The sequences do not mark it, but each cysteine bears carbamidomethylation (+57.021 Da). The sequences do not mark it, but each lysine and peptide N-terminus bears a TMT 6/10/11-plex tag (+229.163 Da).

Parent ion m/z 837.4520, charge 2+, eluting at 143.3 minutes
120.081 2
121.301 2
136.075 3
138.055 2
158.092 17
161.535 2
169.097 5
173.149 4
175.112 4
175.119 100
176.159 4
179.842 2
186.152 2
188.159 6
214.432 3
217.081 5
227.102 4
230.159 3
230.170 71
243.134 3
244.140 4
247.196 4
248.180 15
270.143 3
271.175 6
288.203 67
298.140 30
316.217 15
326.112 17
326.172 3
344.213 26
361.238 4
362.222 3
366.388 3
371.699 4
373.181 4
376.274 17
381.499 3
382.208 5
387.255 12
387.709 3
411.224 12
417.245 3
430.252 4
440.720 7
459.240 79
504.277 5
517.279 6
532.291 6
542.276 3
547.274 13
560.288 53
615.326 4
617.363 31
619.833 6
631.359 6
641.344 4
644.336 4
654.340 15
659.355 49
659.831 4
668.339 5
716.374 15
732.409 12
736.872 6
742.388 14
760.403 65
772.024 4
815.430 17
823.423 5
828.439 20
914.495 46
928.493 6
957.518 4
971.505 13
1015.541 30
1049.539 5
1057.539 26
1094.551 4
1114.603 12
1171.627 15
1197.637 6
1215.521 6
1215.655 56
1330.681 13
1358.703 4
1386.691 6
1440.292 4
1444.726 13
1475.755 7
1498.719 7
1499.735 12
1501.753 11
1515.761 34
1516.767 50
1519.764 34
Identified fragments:
* 175.119 = y1 +R
* 288.203 = y2 +L
* 417.245 = y3 +E
* 504.277 = y4 +S
* 617.363 = y5 +L
* 914.495 = y8 +PAE
* 1015.541 = y9 +T
* 1114.603 = y10 +V
* 1215.655 = y11 +T
* 1330.681 = y12 +D
* 344.213 = b1 +N
* 459.240 = b2 +D
* 560.288 = b3 +T
* 659.355 = b4 +V
* 760.403 = b5 +T
* 928.493 = b7 +PA
* 1057.539 = b8 +E
* 1386.691 = b11 +LSE
* 158.092 = y1-NH3
* 271.175 = y2-NH3
* 1197.637 = y11-H2O
* 542.276 = b3-H2O
* 641.344 = b4-H2O
* 742.388 = b5-H2O
* 316.217 = a1
* 532.291 = a3
* 631.359 = a4
* 732.409 = a5
* 1358.703 = a11
* 828.439 = prec-H2O++
* 169.097 = internal-PA
* 217.081 = internal-DT
* 243.134 = internal-EL
* 270.143 = internal-TPA
* 298.140 = internal-PAE
* 411.224 = internal-PAEL
* 230.170 = intact tag
Interpretation: NDTVTPAELSELR
Chance of being right: 99%
Other candidates: none
PTMs: only the fixed ones
Share of listed intensity explained: 66%
Bonds covered: 11 of 12
From protein: Phosphatidylinositol 4-kinase alpha (PI4KA, P42356)
Protein positions: 853-865
Observed mass: 1672.889 Da
Order not shown by the fragments: P6-A7

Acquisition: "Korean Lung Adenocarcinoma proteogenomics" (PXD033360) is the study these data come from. The analysed material came from Homo sapiens. The sample: material: lung tissue; clinical group: never-smoker lung adenocarcinoma without EGFR or ALK alteration; extract: tryptic peptides, high-pH reversed-phase fraction, global proteome; fraction: 13. Protein cleavage by trypsin. Acquisition: HCD on Q Exactive.